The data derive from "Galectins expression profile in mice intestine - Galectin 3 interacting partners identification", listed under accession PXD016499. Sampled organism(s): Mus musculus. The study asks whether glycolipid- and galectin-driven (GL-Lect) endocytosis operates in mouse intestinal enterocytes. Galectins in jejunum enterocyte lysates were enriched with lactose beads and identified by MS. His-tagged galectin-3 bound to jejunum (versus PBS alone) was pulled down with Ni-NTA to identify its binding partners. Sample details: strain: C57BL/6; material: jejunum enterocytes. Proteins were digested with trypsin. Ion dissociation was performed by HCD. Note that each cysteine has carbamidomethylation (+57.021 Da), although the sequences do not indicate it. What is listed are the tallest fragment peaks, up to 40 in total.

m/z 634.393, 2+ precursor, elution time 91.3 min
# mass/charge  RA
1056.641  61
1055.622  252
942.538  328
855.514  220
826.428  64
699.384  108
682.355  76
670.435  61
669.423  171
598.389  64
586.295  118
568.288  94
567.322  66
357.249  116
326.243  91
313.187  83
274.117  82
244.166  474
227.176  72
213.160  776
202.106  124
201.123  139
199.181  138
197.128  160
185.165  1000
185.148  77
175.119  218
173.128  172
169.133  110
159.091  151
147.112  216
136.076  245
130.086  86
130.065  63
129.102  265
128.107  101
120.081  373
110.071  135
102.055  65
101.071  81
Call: VLLSWAQLLPK, near certain, 99%
Modifications: none | Calculated mass: 1266.7700 Da | Explained intensity: 68% | Source protein: Lactase/phlorizin hydrolase (Lct, F8VPT3) | Protein positions: 91-101 | Species: Mus musculus | Measured neutral mass: 1266.771 Da | Order not shown by the fragments: V1-L2, Q7-L8
Fragment assignments: 147.112 = y1, 244.166 = y2, 357.249 = y3, 598.389 = y5, 669.423 = y6, 855.514 = y7, 942.538 = y8, 1055.622 = y9, 213.160 = b2, 326.243 = b3, 129.102 = y1-H2O, 130.086 = y1-NH3, 185.165 = a2, 173.128 = internal LS-CO, 199.181 = internal LL-CO, 201.123 = internal LS, 227.176 = internal LL, 274.117 = internal SW, 313.187 = internal AQL, 101.071 = imm Q, 159.091 = imm W